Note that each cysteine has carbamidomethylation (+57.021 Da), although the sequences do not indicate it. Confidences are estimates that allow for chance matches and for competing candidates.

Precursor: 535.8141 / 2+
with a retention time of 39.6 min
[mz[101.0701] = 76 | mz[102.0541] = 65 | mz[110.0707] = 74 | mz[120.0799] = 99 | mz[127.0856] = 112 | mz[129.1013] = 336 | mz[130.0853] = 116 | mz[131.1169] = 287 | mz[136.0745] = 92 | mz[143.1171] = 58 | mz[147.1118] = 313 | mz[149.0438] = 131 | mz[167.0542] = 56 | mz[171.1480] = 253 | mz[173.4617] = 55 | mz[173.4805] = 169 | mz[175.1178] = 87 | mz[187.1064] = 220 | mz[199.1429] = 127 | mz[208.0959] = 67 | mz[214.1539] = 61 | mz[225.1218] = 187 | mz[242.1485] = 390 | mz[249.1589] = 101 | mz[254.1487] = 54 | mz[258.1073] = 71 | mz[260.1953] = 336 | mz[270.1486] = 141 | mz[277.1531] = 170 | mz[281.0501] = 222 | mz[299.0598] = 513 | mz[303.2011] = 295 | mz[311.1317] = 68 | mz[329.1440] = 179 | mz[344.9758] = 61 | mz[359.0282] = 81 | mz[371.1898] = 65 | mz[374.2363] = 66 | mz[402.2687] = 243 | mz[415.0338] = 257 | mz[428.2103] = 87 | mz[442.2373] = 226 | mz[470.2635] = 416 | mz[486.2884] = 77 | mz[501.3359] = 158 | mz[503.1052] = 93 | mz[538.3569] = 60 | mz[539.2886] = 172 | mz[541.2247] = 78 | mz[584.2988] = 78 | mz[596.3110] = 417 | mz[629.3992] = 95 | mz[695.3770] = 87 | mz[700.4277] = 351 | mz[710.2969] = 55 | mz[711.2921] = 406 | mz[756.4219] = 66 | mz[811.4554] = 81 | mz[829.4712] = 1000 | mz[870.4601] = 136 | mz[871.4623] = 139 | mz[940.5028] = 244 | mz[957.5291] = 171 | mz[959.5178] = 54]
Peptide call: IQEAQVVGVK
Confidence in the match: very strong
Close rivals: none in contention
Modifications: none
Formula: C47H83N13O15
Calculated mass: 1069.6132 Da
Measured neutral mass: 1069.614 Da
Peak labels: 147.1118: y_1, 303.2011: y_3, 402.2687: y_4, 501.3359: y_5, 629.3992: y_6, 700.4277: y_7, 829.4712: y_8, 957.5291: y_9, 242.1485: b_2, 371.1898: b_3, 129.1013: y_1-H2O, 130.0853: y_1-NH3, 811.4554: y_8-H2O, 940.5028: y_9-NH3, 470.2635: y_9-H2O++, 225.1218: b_2-NH3, 214.1539: a_2, 311.1317: int. QEA-H2O, 329.1440: int. QEA, 428.2103: int. EAQV, 101.0701: Imm-Q, 102.0541: Imm-E

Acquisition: The sample originates from Labeo rohita. The sample: material: intestine tissue; treatment: vehicle (PBS injection); time: 48 hours post infection. The protease used was trypsin. The instrument was Orbitrap Fusion, and the fragmentation method was HCD.